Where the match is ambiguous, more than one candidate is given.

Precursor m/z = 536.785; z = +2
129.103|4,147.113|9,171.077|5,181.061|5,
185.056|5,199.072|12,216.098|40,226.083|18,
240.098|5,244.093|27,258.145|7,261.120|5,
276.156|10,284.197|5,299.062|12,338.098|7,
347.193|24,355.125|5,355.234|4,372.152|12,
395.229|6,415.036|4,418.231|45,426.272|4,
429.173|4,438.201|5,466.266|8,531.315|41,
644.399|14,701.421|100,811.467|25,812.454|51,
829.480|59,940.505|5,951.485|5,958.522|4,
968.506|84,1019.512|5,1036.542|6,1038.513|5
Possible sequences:
- NEQGLLAAEK: very strong, 99%
Mods: none
Elemental formula: C45H77N13O17
Cleavages seen: 9 of 9
Neutral mass: 1071.555 Da
Explained peaks:
129.10: y1-H2O
147.11: y1
216.10: a2
226.08: b2-H2O
244.09: b2
258.15: y2-H2O
276.16: y2
284.20: int. GLL
347.19: y3
355.13: b3-NH3
355.23: int. GLLA
372.15: b3
418.23: y4
429.17: b4
531.32: y5
644.40: y6
701.42: y7
811.47: y8-H2O
812.45: y8-NH3
829.48: y8
940.51: y9-H2O
958.52: y9

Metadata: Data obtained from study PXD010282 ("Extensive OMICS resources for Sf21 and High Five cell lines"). Species in the dataset: Spodoptera frugiperda and Trichoplusia ni. Experimental condition: strain: High Five; material: cells; extract: tryptic peptides, high pH reversed-phase prefractionated; method: MaxQuant Andromeda peak list, HCD FTMS. Digestion enzyme: trypsin. The peak lists were processed by MaxQuant, which moves fragments of known charge to their 1+ m/z.